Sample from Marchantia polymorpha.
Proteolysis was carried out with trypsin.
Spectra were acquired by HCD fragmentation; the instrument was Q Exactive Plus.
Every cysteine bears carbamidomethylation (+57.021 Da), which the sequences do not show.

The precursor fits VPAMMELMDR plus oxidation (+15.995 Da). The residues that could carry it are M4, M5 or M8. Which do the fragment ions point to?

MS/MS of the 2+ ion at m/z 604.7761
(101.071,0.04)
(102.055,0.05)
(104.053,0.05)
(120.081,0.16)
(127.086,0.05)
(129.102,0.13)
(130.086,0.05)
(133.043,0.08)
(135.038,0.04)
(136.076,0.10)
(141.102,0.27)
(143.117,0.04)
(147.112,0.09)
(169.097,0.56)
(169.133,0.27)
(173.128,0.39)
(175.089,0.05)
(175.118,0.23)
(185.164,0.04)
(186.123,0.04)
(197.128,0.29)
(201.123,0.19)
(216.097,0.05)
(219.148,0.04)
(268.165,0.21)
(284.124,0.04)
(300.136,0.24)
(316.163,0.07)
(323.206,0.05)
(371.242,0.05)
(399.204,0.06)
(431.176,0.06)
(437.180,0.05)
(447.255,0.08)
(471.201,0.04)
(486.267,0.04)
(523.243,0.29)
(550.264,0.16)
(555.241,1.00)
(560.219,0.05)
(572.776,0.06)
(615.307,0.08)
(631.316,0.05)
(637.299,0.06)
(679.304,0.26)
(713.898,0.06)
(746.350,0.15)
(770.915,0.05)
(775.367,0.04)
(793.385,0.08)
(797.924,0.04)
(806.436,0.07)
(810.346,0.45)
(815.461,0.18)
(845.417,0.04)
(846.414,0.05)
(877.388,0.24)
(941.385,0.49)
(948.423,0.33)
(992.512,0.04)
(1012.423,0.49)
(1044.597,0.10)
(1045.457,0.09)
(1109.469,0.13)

The modification is located at M8, i.e. VPAMMELM(ox)DR. Compatible with y3 at 437.180, y4 at 550.264 and y5 at 679.304: M8. Not compatible: M5. ion(s): y4 at 550.264, y5 at 679.304 and y6 at 810.346 | fits: M8 | does not fit: M4.

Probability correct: 99%
Marked peaks: [(102.055, "imm E"), (104.053, "imm M"), (141.102, "internal PA-CO"), (169.097, "internal PA"), (169.133, "a2"), (175.118, "y1"), (197.128, "b2"), (268.165, "b3"), (300.136, "internal PAM"), (399.204, "b4"), (431.176, "internal PAMM"), (437.180, "y3"), (471.201, "y7++"), (486.267, "y4-CH4SO"), (523.243, "y9-CH4SO++"), (550.264, "y4"), (555.241, "y9++"), (560.219, "internal PAMME"), (572.776, "precursor-CH4SO++"), (615.307, "y5-CH4SO"), (679.304, "y5"), (746.350, "y6-CH4SO"), (810.346, "y6"), (877.388, "y7-CH4SO"), (941.385, "y7"), (948.423, "y8-CH4SO"), (1012.423, "y8"), (1109.469, "y9")]